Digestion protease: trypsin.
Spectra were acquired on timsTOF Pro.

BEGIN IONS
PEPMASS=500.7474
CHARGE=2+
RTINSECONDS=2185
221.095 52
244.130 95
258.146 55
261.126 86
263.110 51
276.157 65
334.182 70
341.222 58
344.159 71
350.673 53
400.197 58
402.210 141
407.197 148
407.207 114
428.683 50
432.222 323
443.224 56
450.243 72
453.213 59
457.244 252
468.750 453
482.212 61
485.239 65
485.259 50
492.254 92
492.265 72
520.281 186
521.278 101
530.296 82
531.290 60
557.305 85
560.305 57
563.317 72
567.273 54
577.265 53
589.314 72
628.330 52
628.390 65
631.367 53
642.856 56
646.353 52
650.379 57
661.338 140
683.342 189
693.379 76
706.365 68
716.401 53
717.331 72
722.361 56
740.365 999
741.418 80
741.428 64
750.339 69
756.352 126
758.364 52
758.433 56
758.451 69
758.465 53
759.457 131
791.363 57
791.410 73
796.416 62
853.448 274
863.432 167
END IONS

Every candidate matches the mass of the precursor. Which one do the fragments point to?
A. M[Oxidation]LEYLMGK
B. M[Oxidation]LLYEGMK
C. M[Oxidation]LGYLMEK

C fits best.

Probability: 0.99
Identified fragments:
- 276.157: y2
- 407.197: y3
- 520.281: y4
- 683.342: y5
- 740.365: y6
- 853.448: y7
- 261.126: b2
- 258.146: y2-H2O
- 722.361: y6-H2O
- 530.296: b5-CH4SO
- 661.338: b6-CH4SO
- 468.750: p-CH4SO++